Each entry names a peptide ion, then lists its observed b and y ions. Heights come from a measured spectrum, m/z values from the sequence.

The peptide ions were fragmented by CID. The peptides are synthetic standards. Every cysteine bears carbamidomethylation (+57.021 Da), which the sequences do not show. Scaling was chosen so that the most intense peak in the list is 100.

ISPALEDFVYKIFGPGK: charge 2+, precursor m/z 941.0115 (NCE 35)
  298.176/1 [b3]
  301.187/2 [y3]
  358.208/5 [y4]
  369.213/1 [b4]
  455.263/1 [y8++]
  482.297/1 [b5]
  505.277/7 [y5]
  578.332/1 [y10++]
  611.340/2 [b6]
  618.361/6 [y6]
  632.335/1 [b11++]
  635.845/1 [y11++]
  700.366/1 [y12++]
  726.367/3 [b7]
  746.456/8 [y7]
  756.909/6 [y13++]
  762.411/1 [b13++]
  792.427/1 [y14++]
  839.448/1 [b15++]
  840.953/100 [y15++]
  867.959/1 [b16++]
  873.435/3 [b8]
  884.469/9 [y16++]
  909.519/19 [y8]
  972.504/4 [b9]
  1008.588/9 [y9]
  1135.567/3 [b10]
  1155.656/14 [y10]
  1263.662/2 [b11]
  1270.683/13 [y11]
  1376.746/7 [b12]
  1399.726/12 [y12]
  1512.810/4 [y13]
  1523.814/6 [b13]
  1580.836/3 [b14]
  1583.847/1 [y14]
  1677.889/1 [b15]
  1680.900/2 [y15]
  1734.910/1 [b16]
  1767.932/1 [y16]

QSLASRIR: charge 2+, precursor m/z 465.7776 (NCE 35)
  175.119/70 [y1]
  216.098/11 [b2]
  266.172/15 [y4++]
  288.203/24 [y2]
  301.690/8 [y5++]
  322.180/2 [b6++]
  329.182/20 [b3]
  358.232/62 [y6++]
  378.722/4 [b7++]
  400.219/14 [b4]
  401.748/28 [y7++]
  444.304/100 [y3]
  487.251/1 [b5]
  531.336/21 [y4]
  602.373/28 [y5]
  643.352/18 [b6]
  715.457/19 [y6]
  756.436/62 [b7]
  802.489/32 [y7]

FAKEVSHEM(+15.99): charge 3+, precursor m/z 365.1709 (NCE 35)
  166.053/5 [y1]
  174.108/1 [b3++]
  216.581/1 [y3++]
  219.113/8 [b2]
  238.629/3 [b4++]
  260.097/2 [y4++]
  288.163/7 [b5++]
  295.096/3 [y2]
  309.631/2 [y5++]
  331.679/3 [b6++]
  347.208/3 [b3]
  374.153/1 [y6++]
  400.208/10 [b7++]
  432.155/3 [y3]
  438.200/37 [y7++]
  464.730/49 [b8++]
  473.719/100 [y8++]
  476.250/6 [b4]
  519.187/25 [y4]
  575.319/2 [b5]
  618.255/3 [y5]
  662.351/1 [b6]
  747.298/2 [y6]
  799.410/1 [b7]

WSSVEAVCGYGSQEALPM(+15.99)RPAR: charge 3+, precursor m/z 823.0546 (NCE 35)
  246.156/1 [y2]
  250.159/1 [y4++]
  274.119/3 [b2]
  343.209/6 [y3]
  361.151/2 [b3]
  372.203/7 [y6++]
  428.745/2 [y7++]
  460.219/1 [b4]
  464.263/1 [y8++]
  499.310/1 [y4]
  589.262/3 [b5]
  592.814/1 [y10++]
  636.330/4 [y11++]
  646.345/1 [y5]
  660.299/4 [b6]
  664.841/20 [y12++]
  743.398/6 [y6]
  746.372/10 [y13++]
  759.367/7 [b7]
  774.883/42 [y14++]
  854.898/98 [y15++]
  904.433/64 [y16++]
  919.398/2 [b8]
  927.519/1 [y8]
  939.951/82 [y17++]
  976.419/1 [b9]
  1004.472/86 [y18++]
  1054.007/30 [y19++]
  1056.562/2 [y9]
  1097.523/100 [y20++]
  1111.504/1 [b20++]
  1139.483/2 [b10]
  1141.039/32 [y21++]
  1147.022/3 [b21++]
  1184.620/1 [y10]
  1196.504/1 [b11]
  1271.652/1 [y11]
  1283.536/1 [b12]
  1411.595/1 [b13]
  1491.737/1 [y13]
  1540.637/1 [b14]
  1611.674/1 [b15]
  1708.789/1 [y15]
  1724.758/1 [b16]
  1821.811/1 [b17]

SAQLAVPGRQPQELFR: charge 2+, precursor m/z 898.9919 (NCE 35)
  287.135/8 [b3]
  322.187/5 [y2]
  400.219/8 [b4]
  435.271/30 [y3]
  471.256/19 [b5]
  537.296/3 [y8++]
  553.309/3 [b11++]
  564.314/3 [y4]
  570.325/13 [b6]
  614.333/24 [y10++]
  617.339/1 [b12++]
  663.867/21 [y11++]
  667.377/2 [b7]
  681.860/5 [b13++]
  692.373/3 [y5]
  699.386/9 [y12++]
  724.399/6 [b8]
  738.402/6 [b14++]
  755.928/18 [y13++]
  789.425/47 [y6]
  819.957/7 [y14++]
  855.476/18 [y15++]
  880.500/100 [b9]
  917.484/22 [y7]
  1008.559/30 [b10]
  1073.585/3 [y8]
  1105.611/3 [b11]
  1130.607/4 [y9]
  1227.659/27 [y10]
  1233.670/12 [b12]
  1326.728/4 [y11]
  1362.712/55 [b13]
  1397.765/5 [y12]
  1475.797/12 [b14]
  1510.849/1 [y13]
  1622.865/32 [b15]
  1638.907/1 [y14]

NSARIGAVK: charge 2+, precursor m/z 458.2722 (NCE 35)
  147.113/21 [y1]
  202.082/5 [b2]
  215.114/1 [b4++]
  244.166/1 [y5++]
  246.181/10 [y2]
  273.119/2 [b3]
  300.167/1 [b6++]
  317.218/4 [y3]
  322.216/2 [y6++]
  335.685/3 [b7++]
  357.735/8 [y7++]
  374.240/9 [y4]
  385.219/3 [b8++]
  401.251/23 [y8++]
  429.220/14 [b4]
  487.324/9 [y5]
  542.305/5 [b5]
  599.326/6 [b6]
  643.425/8 [y6]
  670.363/47 [b7]
  714.462/18 [y7]
  769.432/100 [b8]
  801.494/4 [y8]

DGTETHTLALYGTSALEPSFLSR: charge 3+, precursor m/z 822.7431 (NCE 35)
  262.151/1 [y2]
  305.171/1 [y5++]
  321.130/1 [b6++]
  353.698/1 [y6++]
  375.235/3 [y3]
  403.146/1 [b4]
  418.219/1 [y7++]
  428.196/1 [b8++]
  463.714/1 [b9++]
  474.761/1 [y8++]
  504.194/1 [b5]
  520.256/1 [b10++]
  522.303/1 [y4]
  553.796/1 [y10++]
  601.788/3 [b11++]
  604.320/1 [y11++]
  609.336/2 [y5]
  630.299/2 [b12++]
  632.830/2 [y12++]
  641.253/1 [b6]
  680.823/8 [b13++]
  706.388/93 [y6]
  714.362/2 [y13++]
  724.339/5 [b14++]
  742.300/18 [b7]
  759.857/25 [b15++]
  770.904/2 [y14++]
  806.422/2 [y15++]
  816.399/1 [b16++]
  835.431/43 [y7]
  855.384/2 [b8]
  862.965/5 [y16++]
  880.921/100 [b17++]
  926.421/4 [b9]
  929.447/3 [b18++]
  948.515/37 [y8]
  972.963/1 [b19++]
  1019.552/9 [y9]
  1032.542/1 [y19++]
  1039.505/11 [b10]
  1046.497/4 [b20++]
  1097.063/1 [y20++]
  1106.584/3 [y10]
  1146.555/3 [b22++]
  1147.587/1 [y21++]
  1202.569/7 [b11]
  1207.632/1 [y11]
  1259.590/1 [b12]
  1264.653/1 [y12]
  1360.638/1 [b13]
  1427.717/1 [y13]
  1447.670/1 [b14]
  1518.707/1 [b15]
  1631.791/1 [b16]
  1760.834/1 [b17]

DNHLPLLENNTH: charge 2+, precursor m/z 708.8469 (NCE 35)
  230.077/1 [b2]
  257.124/1 [y2]
  364.172/1 [y6++]
  367.136/23 [b3]
  371.167/1 [y3]
  402.224/1 [b7++]
  420.714/1 [y7++]
  469.241/1 [y8++]
  480.220/28 [b4]
  485.210/4 [y4]
  525.783/1 [y9++]
  577.273/2 [b5]
  580.788/1 [b10++]
  594.312/8 [y10++]
  614.253/7 [y5]
  631.312/2 [b11++]
  651.333/10 [y11++]
  690.357/9 [b6]
  727.337/5 [y6]
  803.441/5 [b7]
  840.421/2 [y7]
  932.484/4 [b8]
  937.474/100 [y8]
  1046.526/1 [b9]
  1050.558/10 [y9]
  1160.569/1 [b10]
  1187.617/1 [y10]
  1261.617/5 [b11]
  1301.660/1 [y11]

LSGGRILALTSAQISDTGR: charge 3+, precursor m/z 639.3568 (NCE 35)
  201.123/1 [b2]
  232.140/2 [y2]
  236.137/1 [b5++]
  258.145/1 [b3]
  268.127/1 [y5++]
  315.166/1 [b4]
  324.669/1 [y6++]
  333.188/10 [y3]
  349.221/1 [b7++]
  384.740/5 [b8++]
  388.698/6 [y7++]
  424.217/4 [y8++]
  441.282/8 [b9++]
  448.215/31 [y4]
  467.733/4 [y9++]
  471.267/3 [b5]
  491.806/15 [b10++]
  518.257/13 [y10++]
  535.247/100 [y5]
  535.322/100 [b11++]
  570.840/16 [b12++]
  574.799/4 [y11++]
  584.352/6 [b6]
  610.318/4 [y12++]
  634.870/1 [b13++]
  648.331/44 [y6]
  691.412/69 [b14++]
  697.436/8 [b7]
  723.402/2 [y14++]
  734.928/45 [b15++]
  768.473/12 [b8]
  776.390/38 [y7]
  792.441/19 [b16++]
  801.452/4 [y15++]
  829.963/2 [y16++]
  842.965/13 [b17++]
  847.427/11 [y8]
  858.474/7 [y17++]
  871.476/4 [b18++]
  881.557/17 [b9]
  901.990/2 [y18++]
  934.459/10 [y9]
  982.604/8 [b10]
  1035.506/5 [y10]
  1069.636/3 [b11]
  1140.674/6 [b12]
  1148.591/1 [y11]
  1219.628/1 [y12]
  1268.732/2 [b13]

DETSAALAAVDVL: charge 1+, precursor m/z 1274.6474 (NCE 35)
  433.157/1 [b4]
  445.266/1 [y4]
  504.194/1 [b5]
  516.303/1 [y5]
  575.231/1 [b6]
  587.340/1 [y6]
  688.315/2 [b7]
  700.424/1 [y7]
  759.352/7 [b8]
  771.461/1 [y8]
  830.389/17 [b9]
  842.498/1 [y9]
  929.457/33 [b10]
  929.530/33 [y10]
  1030.578/5 [y11]
  1044.484/29 [b11]
  1143.553/100 [b12]
  1159.620/1 [y12]